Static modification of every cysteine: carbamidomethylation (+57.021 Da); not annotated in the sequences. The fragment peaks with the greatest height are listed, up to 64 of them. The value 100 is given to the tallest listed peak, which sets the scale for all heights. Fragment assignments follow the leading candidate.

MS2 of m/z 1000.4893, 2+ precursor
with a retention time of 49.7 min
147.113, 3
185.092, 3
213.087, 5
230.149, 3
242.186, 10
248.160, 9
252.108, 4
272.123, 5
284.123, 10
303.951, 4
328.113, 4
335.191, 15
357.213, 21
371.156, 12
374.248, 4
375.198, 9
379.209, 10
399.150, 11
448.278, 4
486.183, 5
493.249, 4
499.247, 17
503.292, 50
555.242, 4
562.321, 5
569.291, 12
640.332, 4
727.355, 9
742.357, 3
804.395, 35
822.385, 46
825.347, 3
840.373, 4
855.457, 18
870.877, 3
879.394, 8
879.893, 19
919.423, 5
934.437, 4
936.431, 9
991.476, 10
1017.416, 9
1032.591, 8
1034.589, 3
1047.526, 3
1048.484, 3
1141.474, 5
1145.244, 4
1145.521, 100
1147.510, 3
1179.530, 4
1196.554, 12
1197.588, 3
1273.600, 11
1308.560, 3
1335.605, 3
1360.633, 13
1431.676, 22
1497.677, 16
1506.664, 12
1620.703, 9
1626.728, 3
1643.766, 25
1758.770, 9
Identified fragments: 147.113: y1; 374.248: y3; 503.292: y4; 804.395: y6; 919.423: y7; 1048.484: y8; 1145.521: y9; 1273.600: y10; 1360.633: y11; 1431.676: y12; 1643.766: y14; 822.385: y14 2+; 1758.770: y15; 879.893: y15 2+; 242.186: b2; 357.213: b3; 569.291: b5; 640.332: b6; 727.355: b7; 855.457: b8; 1497.677: b13; 1626.728: b14; 1179.530: b11-NH3; 991.476: parent-H2O 2+; 185.092: int(DP-CO); 213.087: int(DP); 284.123: int(PDA); 328.113: int(DPD); 371.156: int(PDAS); 399.150: int(DPDA); 499.247: int(PDASK)
Best candidate: IKDPDASKPEDWDERAK 0.99
Modified residues: none
Chemical formula: C86H134N24O31
Calculated monoisotopic mass: 1998.9647 Da
Precursor mass error: -0.3 ppm
Intensity explained: 73%
Bonds covered: 12 of 16
Order taken from the database: I1-K2, P4-D5, W12-D13, R15-A16

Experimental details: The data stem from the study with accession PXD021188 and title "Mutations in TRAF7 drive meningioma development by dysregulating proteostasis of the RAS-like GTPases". The sample was obtained from Homo sapiens. The study asks how loss of the E3 ubiquitin ligase TRAF7, mutated in meningioma, rewires the proteome of primary meningeal cells. These shotgun proteome runs likely compare TRAF7 knockdown (shTRAF7) with GFP control knockdown (shGFP), in triplicate. Sample details: material: primary meningeal cells; extract: tryptic digest, total proteome. Protease used: trypsin. Data were collected on Q Exactive HF.